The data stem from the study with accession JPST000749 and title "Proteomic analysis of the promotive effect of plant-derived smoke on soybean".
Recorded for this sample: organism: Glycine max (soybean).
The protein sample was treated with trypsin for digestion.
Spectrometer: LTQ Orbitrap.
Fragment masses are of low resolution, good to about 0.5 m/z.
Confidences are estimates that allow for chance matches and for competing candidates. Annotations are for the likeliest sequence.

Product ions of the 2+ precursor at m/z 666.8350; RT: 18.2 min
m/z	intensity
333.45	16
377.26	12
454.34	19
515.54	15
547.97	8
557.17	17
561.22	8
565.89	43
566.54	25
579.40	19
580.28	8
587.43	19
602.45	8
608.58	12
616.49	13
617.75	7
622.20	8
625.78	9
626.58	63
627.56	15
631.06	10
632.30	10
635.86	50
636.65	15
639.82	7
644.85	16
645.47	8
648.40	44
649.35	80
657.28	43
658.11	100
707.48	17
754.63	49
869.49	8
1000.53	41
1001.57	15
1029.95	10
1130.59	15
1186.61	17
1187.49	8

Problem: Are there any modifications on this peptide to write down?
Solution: Yes. Present: carbamidomethylation on C4.

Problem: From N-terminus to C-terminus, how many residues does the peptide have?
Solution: The peptide has 11 residues.

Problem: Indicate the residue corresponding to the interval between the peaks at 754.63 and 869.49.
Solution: Observed 114.86, residue mass 115.03, matched to aspartate (D).

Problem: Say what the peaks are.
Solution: 333.45 (y2); 515.54 (y8++); 557.17 (y9-H2O++); 561.22 (b5-H2O); 565.89 (y9++); 579.40 (b5); 580.28 (b5 isotope); 616.49 (y10++); 626.58 (y5); 627.56 (y5 isotope); 658.11 (precursor-H2O++); 707.48 (b6); 754.63 (y6); 869.49 (y7); 1000.53 (b9); 1001.57 (b9 isotope); 1130.59 (y9); 1186.61 (b10); 1187.49 (b10 isotope)

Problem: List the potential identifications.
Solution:
* TTTC(cam)DKPPVWK [99%]

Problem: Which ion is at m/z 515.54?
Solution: m/z 515.54 is assigned as y8++, that is, the last 8 residues (CDKPPVWK), charge 2+.

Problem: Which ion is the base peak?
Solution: That's precursor-H2O++ at m/z 658.11, in other words the whole peptide after loss of water.

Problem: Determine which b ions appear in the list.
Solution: b5, b6, b9 and b10.